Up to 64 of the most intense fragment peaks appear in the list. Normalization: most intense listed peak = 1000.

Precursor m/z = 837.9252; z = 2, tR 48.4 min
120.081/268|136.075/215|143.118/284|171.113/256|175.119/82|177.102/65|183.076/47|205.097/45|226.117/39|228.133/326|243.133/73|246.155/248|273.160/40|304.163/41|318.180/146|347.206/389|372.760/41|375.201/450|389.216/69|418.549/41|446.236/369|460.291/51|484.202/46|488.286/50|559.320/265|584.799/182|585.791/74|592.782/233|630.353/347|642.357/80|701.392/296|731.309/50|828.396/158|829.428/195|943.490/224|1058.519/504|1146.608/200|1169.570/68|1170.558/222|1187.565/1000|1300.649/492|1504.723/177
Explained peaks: {"175.119": "y1+", "246.155": "y2+", "446.236": "y4+", "559.320": "y5+", "630.353": "y6+", "701.392": "y7+", "943.490": "y9+", "1058.519": "y10+", "1187.565": "y11+", "1504.723": "y14+", "171.113": "b2+", "228.133": "b3+", "375.201": "b4+", "488.286": "b5+", "1300.649": "b13+", "828.396": "b8-H2O+", "143.118": "a2+", "347.206": "a4+", "460.291": "a5+", "177.102": "internal-GF-CO", "205.097": "internal-GF", "243.133": "internal-IE", "304.163": "internal-VGF", "318.180": "internal-GFI", "120.081": "imm. F"}
Ranked matches:
#1 AVGFIEDNQAAIAEAR	near certain
PTMs: none
Elemental formula: C72H115N21O25
Calculated monoisotopic mass: 1673.8373 Da
Precursor error: -0.9 ppm
Share of listed intensity explained: 78%
Bonds covered: 13 of 15
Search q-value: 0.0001
From protein: ATP-dependent 6-phosphofructokinase (PFK2, A6ZMR7)
Protein's organism: Saccharomyces cerevisiae

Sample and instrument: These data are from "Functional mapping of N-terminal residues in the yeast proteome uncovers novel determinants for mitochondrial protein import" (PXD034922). organism=Saccharomyces cerevisiae. Recorded for this sample: strain: BY4741; material: cells; genotype: ARD1-protein A tagged; treatment: bait Ard1p (NatA); extract: IgG affinity purification of translating ribosomes (sel-TRAP). Protease: trypsin. The mass spectrometer used was Q Exactive, with HCD as the fragmentation method.